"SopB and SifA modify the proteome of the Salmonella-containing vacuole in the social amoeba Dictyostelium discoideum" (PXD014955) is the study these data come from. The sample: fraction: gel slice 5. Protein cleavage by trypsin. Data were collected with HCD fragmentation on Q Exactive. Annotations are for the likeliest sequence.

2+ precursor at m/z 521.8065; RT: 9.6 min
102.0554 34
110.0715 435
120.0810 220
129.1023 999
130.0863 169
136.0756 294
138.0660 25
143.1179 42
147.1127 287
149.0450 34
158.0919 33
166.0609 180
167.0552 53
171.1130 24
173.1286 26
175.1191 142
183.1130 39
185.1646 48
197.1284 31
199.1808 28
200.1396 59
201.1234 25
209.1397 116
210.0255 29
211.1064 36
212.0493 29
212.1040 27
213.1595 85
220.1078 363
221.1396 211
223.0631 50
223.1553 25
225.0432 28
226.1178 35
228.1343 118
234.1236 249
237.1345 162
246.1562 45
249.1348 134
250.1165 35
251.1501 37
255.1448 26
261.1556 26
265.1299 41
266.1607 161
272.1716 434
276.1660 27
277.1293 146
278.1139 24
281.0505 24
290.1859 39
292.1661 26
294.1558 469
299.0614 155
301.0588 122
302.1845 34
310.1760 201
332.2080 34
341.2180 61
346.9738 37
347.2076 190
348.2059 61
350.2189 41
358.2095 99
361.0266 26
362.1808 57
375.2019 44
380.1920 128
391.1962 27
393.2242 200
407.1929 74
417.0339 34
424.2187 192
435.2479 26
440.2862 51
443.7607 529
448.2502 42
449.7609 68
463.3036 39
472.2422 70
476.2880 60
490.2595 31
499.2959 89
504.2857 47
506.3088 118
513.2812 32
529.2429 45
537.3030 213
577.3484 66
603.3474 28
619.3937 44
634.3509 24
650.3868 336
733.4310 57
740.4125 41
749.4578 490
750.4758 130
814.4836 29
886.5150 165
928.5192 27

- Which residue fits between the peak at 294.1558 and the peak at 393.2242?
  Between the peaks lies a gap of 99.0684, matching valine (V), for which the residue mass is 99.0684.

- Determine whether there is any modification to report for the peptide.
  Yes, it has carbamidomethylation on the N-terminus.

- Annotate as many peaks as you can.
  * 110.0715 = immonium H
* 129.1023 = a1
* 130.0863 = y1-NH3
* 136.0756 = immonium Y
* 147.1127 = y1
* 185.1646 = int. VI-CO
* 200.1396 = int. LN-CO
* 209.1397 = int. HV-CO
* 213.1595 = int. VI
* 228.1343 = int. LN
* 237.1345 = int. HV
* 250.1165 = int. NY-CO
* 266.1607 = a2
* 278.1139 = int. NY
* 292.1661 = y2-H2O
* 294.1558 = b2
* 310.1760 = y2
* 341.2180 = int. ILN
* 350.2189 = int. HVI
* 391.1962 = int. LNY
* 393.2242 = b3
* 407.1929 = y3-NH3
* 424.2187 = y3
* 435.2479 = y7-NH3^2+
* 440.2862 = int. VILN
* 443.7607 = y7^2+
* 463.3036 = int. HVIL
* 506.3088 = b4
* 537.3030 = y4
* 619.3937 = b5
* 650.3868 = y5
* 733.4310 = b6
* 749.4578 = y6
* 886.5150 = y7

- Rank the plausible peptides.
  [+57.0215]-VHVILNYK
Confidence in the match: strong
Other possibilities: none

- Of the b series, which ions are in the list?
  b2, b3, b4, b5 and b6.

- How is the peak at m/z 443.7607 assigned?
  The identity of the m/z 443.7607 peak is y7^2+: the last 7 residues (HVILNYK), charge 2+.

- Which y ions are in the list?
  y1, y2, y3, y4, y5, y6 and y7.